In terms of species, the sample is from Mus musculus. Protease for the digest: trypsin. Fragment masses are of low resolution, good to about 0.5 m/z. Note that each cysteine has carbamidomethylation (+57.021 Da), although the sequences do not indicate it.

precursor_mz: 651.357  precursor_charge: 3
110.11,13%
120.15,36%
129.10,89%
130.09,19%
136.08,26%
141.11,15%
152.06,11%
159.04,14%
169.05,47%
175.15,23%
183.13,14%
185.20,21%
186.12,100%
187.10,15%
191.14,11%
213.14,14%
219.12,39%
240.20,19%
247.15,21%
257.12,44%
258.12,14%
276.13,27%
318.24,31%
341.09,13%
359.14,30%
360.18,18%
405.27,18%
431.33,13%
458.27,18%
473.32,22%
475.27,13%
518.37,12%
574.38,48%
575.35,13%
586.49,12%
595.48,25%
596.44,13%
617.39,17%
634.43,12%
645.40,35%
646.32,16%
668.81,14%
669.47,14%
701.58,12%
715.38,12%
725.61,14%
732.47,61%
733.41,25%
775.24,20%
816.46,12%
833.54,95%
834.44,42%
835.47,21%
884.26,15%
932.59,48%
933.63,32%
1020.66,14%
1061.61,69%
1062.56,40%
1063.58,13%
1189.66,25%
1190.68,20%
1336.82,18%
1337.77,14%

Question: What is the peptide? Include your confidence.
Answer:
  GQAFVIFKEVTSATNALR (99%)

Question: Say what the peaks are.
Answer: {"y1": 175.15, "y3": 359.14, "y4": 473.32, "y5": 574.38, "y6": 645.40, "y7": 732.47, "y8": 833.54, "y9": 932.59, "y10": 1061.61, "y11": 1189.66, "y11++": 595.48, "y12": 1336.82, "y12++": 668.81, "y13++": 725.61, "y14++": 775.24, "y16++": 884.26, "b2": 186.12, "b3": 257.12, "b3++": 129.10, "b9": 1020.66, "y7-NH3": 715.38, "y8-NH3": 816.46, "y11-H2O++": 586.49, "b2-NH3": 169.05, "b3-NH3": 240.20, "a5": 475.27, "F immonium": 120.15, "y5 isotope": 575.35, "y6 isotope": 646.32, "y7 isotope": 733.41, "y8 isotope": 834.44, "y9 isotope": 933.63, "y10 isotope": 1062.56, "y11 isotope": 1190.68, "y12 isotope": 1337.77}